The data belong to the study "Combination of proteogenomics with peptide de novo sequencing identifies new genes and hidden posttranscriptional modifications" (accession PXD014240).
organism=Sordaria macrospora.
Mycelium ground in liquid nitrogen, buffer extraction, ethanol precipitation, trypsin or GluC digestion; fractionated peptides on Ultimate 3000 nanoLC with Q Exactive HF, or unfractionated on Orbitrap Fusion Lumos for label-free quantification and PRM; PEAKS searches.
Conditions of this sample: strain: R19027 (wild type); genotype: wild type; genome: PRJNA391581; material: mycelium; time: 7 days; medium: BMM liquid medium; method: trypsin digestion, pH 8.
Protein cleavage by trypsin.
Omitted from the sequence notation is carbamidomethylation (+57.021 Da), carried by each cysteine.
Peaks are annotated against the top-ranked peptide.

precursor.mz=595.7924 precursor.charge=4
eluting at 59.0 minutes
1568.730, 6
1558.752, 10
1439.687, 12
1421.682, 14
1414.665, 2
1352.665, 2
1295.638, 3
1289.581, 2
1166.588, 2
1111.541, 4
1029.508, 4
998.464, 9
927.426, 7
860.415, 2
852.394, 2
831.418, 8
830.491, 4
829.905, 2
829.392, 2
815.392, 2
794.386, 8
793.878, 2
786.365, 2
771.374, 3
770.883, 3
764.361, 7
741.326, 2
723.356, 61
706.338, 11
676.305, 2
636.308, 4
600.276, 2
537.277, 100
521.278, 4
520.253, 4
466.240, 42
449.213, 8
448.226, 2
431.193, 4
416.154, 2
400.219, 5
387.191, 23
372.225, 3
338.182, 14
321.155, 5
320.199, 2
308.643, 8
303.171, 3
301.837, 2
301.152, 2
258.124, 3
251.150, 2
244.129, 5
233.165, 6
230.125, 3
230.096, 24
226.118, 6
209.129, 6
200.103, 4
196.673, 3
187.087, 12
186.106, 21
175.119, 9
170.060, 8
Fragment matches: 175.119 is y1, 338.182 is y2, 466.240 is y3, 537.277 is y4, 723.356 is y5, 794.386 is y6, 676.305 is y11++, 244.129 is b2, 301.152 is b3, 400.219 is b4, 1166.588 is b10, 1295.638 is b11, 1352.665 is b12, 1439.687 is b13, 793.878 is b14++, 829.392 is b15++, 321.155 is y2-NH3, 449.213 is y3-NH3, 520.253 is y4-NH3, 706.338 is y5-NH3, 226.118 is b2-H2O, 1421.682 is b13-H2O, 1568.730 is b14-H2O, 372.225 is a4, 200.103 is internal AQ, 251.150 is internal LH, 258.124 is internal AW
Sequence: DKGVQTWTLHEGSFAWAQYR
Reliability: 99%
Modified residues: none
Precursor error: +0.4 ppm
Bonds covered: 14 of 19
From protein: Extradiol ring-cleavage dioxygenase class III enzyme subunit B domain-containing protein (SMACR_05472, A0A8S8ZG31)